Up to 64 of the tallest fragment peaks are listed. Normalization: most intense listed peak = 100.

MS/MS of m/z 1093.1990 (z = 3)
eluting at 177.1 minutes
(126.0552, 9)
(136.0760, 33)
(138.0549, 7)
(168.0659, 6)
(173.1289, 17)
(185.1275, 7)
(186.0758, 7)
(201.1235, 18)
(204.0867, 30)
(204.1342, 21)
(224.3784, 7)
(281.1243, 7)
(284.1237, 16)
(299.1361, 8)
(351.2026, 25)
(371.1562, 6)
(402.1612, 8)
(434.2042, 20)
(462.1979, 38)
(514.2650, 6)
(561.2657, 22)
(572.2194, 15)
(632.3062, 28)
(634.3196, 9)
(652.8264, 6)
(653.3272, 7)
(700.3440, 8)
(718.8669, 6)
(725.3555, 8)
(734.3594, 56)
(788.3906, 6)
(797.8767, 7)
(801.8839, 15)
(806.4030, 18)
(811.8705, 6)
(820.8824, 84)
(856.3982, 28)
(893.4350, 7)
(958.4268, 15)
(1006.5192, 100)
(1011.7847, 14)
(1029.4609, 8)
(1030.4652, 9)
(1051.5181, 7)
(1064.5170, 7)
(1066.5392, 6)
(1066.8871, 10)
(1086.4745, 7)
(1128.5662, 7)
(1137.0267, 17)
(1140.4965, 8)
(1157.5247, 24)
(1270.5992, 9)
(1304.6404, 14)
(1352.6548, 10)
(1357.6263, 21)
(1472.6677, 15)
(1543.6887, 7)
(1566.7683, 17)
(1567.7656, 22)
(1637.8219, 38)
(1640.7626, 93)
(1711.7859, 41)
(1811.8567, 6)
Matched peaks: y(2)+ +GK (204.13), y(3)+ +F (351.20), y(4)+ +Y (514.27), y(5)+ +W (700.34), y(7)+ +EE (958.43), y(8)+ +A (1029.46), y(9)+ +Q (1157.52), y(10)+ +I (1270.60), y(11)+ +S (1357.63), y(12)+ +D (1472.67), y(13)+ +A (1543.69), y(14)+ +P (1640.76), y(14)++ (820.88), y(15)+ +A (1711.79), y(15)++ (856.40), b(2)+ +SI (201.12), b(9)+ (893.44), b(10)+ +I (1006.52), b(13)+ +PSN (1304.64), b(13)++ (652.83), b(14)++ +Y (734.36), b(15)+ +V (1566.77), b(16)+ +A (1637.82), y(9)-NH3+ (1140.50), y(14)-H2O++ (811.87), b(14)-H2O++ (725.36), a(2)+ (173.13), internal-IA (185.13), internal-PSN-H2O (281.12), internal-PAD (284.12), internal-PSN (299.14), internal-PADS (371.16), internal-PSNY (462.20), internal-PSNYV (561.27), internal-PSNYVA (632.31), immonium Y (136.08), b(13)++ iso1 (653.33), y(8)+ iso1 (1030.47), b(15)+ iso1 (1567.77)
Suggested sequence: SIATGKN(+0.98)GYIPSNYVAPADSIQAEEWYFGK, 0.99
Mods: deamidation on N7
Chemical formula: C150H217N35O48
Mass error: +4.2 ppm
Bond coverage: 18 of 29
Taxon: Homo sapiens
Order not fixed by the main ion series: S1-I2, A3-Y9, P11-N13, G29-K30

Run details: Derived from Homo sapiens. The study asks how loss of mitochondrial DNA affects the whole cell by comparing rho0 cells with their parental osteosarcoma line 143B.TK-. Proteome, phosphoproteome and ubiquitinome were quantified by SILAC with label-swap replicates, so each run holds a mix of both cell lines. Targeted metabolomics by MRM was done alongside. Protease for the digest: trypsin. Precursors were fragmented using HCD.